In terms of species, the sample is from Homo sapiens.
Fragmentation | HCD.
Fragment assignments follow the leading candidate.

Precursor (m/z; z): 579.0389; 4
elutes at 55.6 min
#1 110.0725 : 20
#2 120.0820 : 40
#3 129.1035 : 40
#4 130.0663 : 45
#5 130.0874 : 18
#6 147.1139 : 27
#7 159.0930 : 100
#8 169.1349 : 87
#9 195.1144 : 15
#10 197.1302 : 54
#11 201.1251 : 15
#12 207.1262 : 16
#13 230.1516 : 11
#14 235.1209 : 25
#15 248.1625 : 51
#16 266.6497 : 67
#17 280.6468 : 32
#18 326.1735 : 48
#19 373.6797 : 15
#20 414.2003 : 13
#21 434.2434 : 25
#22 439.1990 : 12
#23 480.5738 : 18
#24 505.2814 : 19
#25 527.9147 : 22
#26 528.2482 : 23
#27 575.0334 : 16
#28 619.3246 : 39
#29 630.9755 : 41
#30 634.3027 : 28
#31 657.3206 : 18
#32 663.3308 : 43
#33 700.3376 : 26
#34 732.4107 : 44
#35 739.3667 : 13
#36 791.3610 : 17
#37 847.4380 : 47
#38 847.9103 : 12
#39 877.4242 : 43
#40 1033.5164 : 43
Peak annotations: 147.1139 is y1, 248.1625 is y2, 434.2434 is y3, 505.2814 is y4, 619.3246 is y5, 732.4107 is y6, 847.4380 is y7, 1033.5164 is y8, 877.4242 is y14 2+, 630.9755 is y15 3+, 663.3308 is y16 3+, 739.3667 is y18 3+, 197.1302 is b2, 326.1735 is b3, 280.6468 is b5 2+, 373.6797 is b7 2+, 439.1990 is b8 2+, 791.3610 is b13 2+, 527.9147 is b13 3+, 847.9103 is b14 2+, 129.1035 is y1-H2O, 130.0874 is y1-NH3, 230.1516 is y2-H2O, 169.1349 is a2, 207.1262 is internal PH-CO, 235.1209 is internal PH, 414.2003 is internal DLNA, 110.0725 is H immonium, 120.0820 is F immonium, 159.0930 is W immonium, 528.2482 is b13 3+ M+1
Top hit: PVEPHGEMKFQWDLNAWTK 99%
Elemental formula: C107H153N27O29S | Theoretical neutral mass: 2312.1048 Da | Error: +9.4 ppm | Backbone bonds with an ion: 15 of 18 | Protein: Transcription intermediary factor 1-beta (TRIM28, Q13263) | Residues: 382-400 | Species: Homo sapiens | Precursor neutral mass: 2312.126 Da